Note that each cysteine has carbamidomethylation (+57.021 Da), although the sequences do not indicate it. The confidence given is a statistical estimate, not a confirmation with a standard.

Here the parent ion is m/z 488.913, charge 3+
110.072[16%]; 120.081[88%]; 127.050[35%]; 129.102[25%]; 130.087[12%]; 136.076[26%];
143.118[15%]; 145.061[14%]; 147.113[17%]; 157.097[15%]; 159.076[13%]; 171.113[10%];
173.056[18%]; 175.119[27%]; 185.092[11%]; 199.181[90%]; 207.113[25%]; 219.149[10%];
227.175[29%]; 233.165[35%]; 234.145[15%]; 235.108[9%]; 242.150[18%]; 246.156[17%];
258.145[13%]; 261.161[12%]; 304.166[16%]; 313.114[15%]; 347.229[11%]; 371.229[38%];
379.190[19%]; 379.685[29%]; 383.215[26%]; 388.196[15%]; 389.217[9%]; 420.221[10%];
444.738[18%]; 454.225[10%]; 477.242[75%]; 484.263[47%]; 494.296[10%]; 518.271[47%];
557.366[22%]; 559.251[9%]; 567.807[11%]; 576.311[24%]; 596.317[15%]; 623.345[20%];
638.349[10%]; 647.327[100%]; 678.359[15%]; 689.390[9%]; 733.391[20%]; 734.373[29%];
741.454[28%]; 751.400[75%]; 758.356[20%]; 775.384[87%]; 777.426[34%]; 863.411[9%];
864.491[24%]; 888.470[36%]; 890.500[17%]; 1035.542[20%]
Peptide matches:
1. GDTGVFLQYTHAR (0.99)
PTMs: none
Formula: C65H97N19O20
Calculated mass: 1463.7157 Da
Protein match: Probable arginine--tRNA ligase, mitochondrial (RARS2, Q5T160)
Location: 457-469
Species: Homo sapiens
Measured neutral mass: 1463.717 Da
Order taken from the database: G1-D2
Matched peaks: 110.072 imm H, 120.081 imm F, 129.102 GV-CO internal, 136.076 imm Y, 145.061 a2, 157.097 GV internal, 159.076 TG internal, 173.056 b2, 175.119 y1, 233.165 FL-CO internal, 242.150 LQ internal, 246.156 y2, 258.145 TGV internal, 261.161 FL internal, 304.166 GVF internal, 313.114 b4-H2O, 379.190 y6-H2O 2+, 379.685 y6-NH3 2+, 383.215 y3, 388.196 y6 2+, 389.217 FLQ internal, 444.738 y7 2+, 484.263 y4, 518.271 y8 2+, 559.251 b6-H2O, 567.807 y9 2+, 596.317 y10 2+, 647.327 y5, 758.356 y6-NH3, 775.384 y6, 888.470 y7, 1035.542 y8

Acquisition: The sample comes from Homo sapiens. Cleavage enzyme: trypsin. Fragmentation by HCD.